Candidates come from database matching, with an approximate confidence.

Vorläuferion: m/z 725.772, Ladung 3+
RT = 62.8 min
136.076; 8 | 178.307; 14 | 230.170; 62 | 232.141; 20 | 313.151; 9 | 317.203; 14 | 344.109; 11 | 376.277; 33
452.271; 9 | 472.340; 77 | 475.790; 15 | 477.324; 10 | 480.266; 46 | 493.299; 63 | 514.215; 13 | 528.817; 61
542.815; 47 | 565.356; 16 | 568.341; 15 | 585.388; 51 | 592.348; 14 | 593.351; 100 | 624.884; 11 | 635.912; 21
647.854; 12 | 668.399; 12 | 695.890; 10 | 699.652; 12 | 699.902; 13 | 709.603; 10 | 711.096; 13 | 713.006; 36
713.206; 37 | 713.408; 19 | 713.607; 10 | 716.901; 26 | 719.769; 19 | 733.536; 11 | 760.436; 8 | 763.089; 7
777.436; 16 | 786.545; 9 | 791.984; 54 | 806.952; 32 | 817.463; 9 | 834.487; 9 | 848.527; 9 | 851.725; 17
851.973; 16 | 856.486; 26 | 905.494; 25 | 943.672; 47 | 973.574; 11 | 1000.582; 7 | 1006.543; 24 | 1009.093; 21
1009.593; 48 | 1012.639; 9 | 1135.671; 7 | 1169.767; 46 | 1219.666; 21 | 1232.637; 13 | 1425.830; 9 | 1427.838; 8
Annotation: 376.277 [y1 +K[TMT6plex]]; 733.536 [y2 +K[TMT6plex]]; 943.672 [y4 +PL]; 472.340 [y4++]; 1169.767 [y6 +PE]; 585.388 [y6++]; 635.912 [y7++ +T]; 791.984 [y10++ +PSQ]; 848.527 [y11++ +L]; 317.203 [b1 +[TMT6plex]-S]; 480.266 [b2 +Y]; 593.351 [b3 +L]; 777.436 [b5 +PS]; 905.494 [b6 +Q]; 1006.543 [b7 +T]; 1232.637 [b9 +PE]; 452.271 [a2]; 565.356 [a3]; 719.769 [precursor-H2O+++]; 313.151 [int PSQ]; 136.076 [immonium Y]; 230.170 [whole tag]
Peptide candidates:
#1 [TMT6plex]-SYLPSQTPEPLK[TMT6plex]K[TMT6plex], secure
PTMs: a TMT 6/10/11-plex tag on the N-terminus, a TMT 6/10/11-plex tag on K12 and a TMT 6/10/11-plex tag on K13; Formula: C92[13C]12H170N19[15N]3O27; Monoisotopic mass: 2174.2919 Da; Matched intensity: 48%; Cleavages seen: 9 of 12; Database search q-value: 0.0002

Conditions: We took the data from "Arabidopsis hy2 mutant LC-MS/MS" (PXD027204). The sample originates from Arabidopsis thaliana. Seedlings lysed in urea/SDS buffer, FASP digestion, TMT6 labelling, offline pre-fractionation on Ultimate 3000, nano-LC-MS/MS on Orbitrap Fusion Lumos with EASY-nLC; Proteome Discoverer 2.1 and Scaffold Q+. Proteins were cut into peptides with trypsin. For these measurements the instrument was Orbitrap Fusion Lumos and fragmentation was done by HCD.